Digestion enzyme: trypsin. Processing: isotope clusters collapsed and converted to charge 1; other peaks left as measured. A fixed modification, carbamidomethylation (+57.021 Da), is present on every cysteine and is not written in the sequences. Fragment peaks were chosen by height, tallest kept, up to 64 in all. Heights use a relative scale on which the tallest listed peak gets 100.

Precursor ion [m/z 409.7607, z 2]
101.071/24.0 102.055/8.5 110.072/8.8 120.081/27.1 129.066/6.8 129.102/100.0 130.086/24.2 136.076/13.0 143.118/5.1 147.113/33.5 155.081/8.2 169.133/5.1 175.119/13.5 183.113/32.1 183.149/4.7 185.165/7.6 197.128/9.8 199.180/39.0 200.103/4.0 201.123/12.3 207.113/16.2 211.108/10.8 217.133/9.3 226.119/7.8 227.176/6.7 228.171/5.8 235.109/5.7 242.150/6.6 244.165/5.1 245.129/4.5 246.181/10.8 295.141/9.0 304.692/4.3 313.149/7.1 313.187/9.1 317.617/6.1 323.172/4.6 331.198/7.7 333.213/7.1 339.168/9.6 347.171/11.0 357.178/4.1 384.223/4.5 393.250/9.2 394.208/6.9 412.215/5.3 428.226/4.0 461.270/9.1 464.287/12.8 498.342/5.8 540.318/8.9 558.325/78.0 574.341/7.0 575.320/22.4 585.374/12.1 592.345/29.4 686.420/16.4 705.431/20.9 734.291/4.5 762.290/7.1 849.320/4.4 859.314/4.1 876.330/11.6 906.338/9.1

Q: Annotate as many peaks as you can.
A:
101.071,immonium Q
120.081,immonium F
129.102,y1-18
130.086,y1-17
147.113,y1
199.180,a2
227.176,b2
228.171,y2-18
246.181,y2
313.187,LQA internal
347.171,QAF internal
393.250,y3
464.287,y4
575.320,y5-17
592.345,y5
705.431,y6

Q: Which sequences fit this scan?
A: LLQAFVK
Match probability: 99%

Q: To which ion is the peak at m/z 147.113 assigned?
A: The m/z 147.113 peak is y1, meaning the last residue (K), charge 1+.

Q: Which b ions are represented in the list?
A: b2.

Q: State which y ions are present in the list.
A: y1, y2, y3, y4, y5 and y6.